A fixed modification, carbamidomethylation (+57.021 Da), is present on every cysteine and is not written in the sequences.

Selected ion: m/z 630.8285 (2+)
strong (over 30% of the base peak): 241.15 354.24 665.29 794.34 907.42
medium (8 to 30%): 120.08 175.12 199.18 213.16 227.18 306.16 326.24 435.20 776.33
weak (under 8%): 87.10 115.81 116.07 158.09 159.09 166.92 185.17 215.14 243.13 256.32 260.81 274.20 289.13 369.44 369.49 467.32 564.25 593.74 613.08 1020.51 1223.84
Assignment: (fo)-LVLLETEEMR, probability 90%
Mods: formylation on the N-terminus
Theoretical neutral mass: 1259.6431 Da
Cleavages seen: 8 of 9
Precursor neutral mass: 1259.642 Da
Fragment annotation:
ion	m/z
y1 +R	175.12
y2 +M	306.16
y3 +E	435.20
y4 +E	564.25
y5 +T	665.29
y6 +E	794.34
y7 +L	907.42
y8 +L	1020.51
b2 +(fo)-LV	241.15
b3 +L	354.24
b4 +L	467.32
y1-NH3	158.09
y2-NH3	289.13
y6-H2O	776.33
a2	213.16
a3	326.24
internal LL-CO	199.18
internal LE-CO	215.14
internal LL	227.18
internal LE	243.13

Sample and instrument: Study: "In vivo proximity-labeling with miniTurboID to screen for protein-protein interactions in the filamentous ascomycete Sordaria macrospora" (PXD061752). The specimen is from Sordaria macrospora. Proximity labeling (BioID) with a smaller miniTurboID biotin ligase was tested in the filamentous fungus Sordaria macrospora, using the STRIPAK interactor SCI1 as bait. Strains expressing SCI1-TurboID, SCI1-miniTurboID (complementing a sci1 deletion) or free TurboID (control) were grown in three biological replicates, and biotinylated proteins were enriched and identified by label-free LC-MS. Mycelium grown 3 days in BMM, biotin pulse; lysis, Strep-Tactin affinity capture of biotinylated proteins, SDS-PAGE, in-gel trypsin digestion, C18 StageTips; nanoLC C18 on Q Exactive HF, data-dependent top10 HCD; MaxQuant LFQ. Recorded for this sample: material: mycelium, biotin affinity-enriched proteins; medium: Biomalt maize medium. Digestion protease: trypsin. Data were collected on Q Exactive HF. Fragments with a clear isotope pattern were recalculated as singly charged ions.